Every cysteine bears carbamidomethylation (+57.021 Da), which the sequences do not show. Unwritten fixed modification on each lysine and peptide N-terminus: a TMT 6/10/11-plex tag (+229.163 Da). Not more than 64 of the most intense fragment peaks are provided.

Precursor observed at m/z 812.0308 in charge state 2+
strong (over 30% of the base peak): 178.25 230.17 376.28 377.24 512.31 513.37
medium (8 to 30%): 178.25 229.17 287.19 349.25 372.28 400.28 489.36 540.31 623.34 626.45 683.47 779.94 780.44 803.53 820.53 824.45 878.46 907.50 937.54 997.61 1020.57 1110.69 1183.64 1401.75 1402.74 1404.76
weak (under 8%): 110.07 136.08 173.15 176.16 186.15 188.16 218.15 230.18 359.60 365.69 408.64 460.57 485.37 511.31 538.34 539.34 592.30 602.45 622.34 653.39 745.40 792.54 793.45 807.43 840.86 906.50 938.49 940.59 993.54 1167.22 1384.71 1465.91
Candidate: GIIIGHGGSLLK
Confidence: high
Monoisotopic mass: 1622.0285 Da
Precursor mass error: +11.4 ppm
Matched intensity: 43%
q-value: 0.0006
Protein match: GTPase Era (era, B8FUL0)
Residues: 246-257
Taxon: Desulfitobacterium hafniense
Peak identities:
376.28 y1
489.36 y2
602.45 y3
803.53 y6
940.59 y7
997.61 y8
1110.69 y9
287.19 b1
400.28 b2
513.37 b3
626.45 b4
683.47 b5
820.53 b6
511.31 b9^2+
372.28 a2
485.37 a3
792.54 a6
110.07 imm(H)
230.17 intact tag

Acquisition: The material is from Desulfitobacterium hafniense DCB-2. Recorded for this sample: strain: DCB-2; material: cells; extract: OFF-Gel peptide fraction; fraction: 12. Proteins were subjected to digestion with trypsin. Acquired on Orbitrap Fusion Lumos with HCD.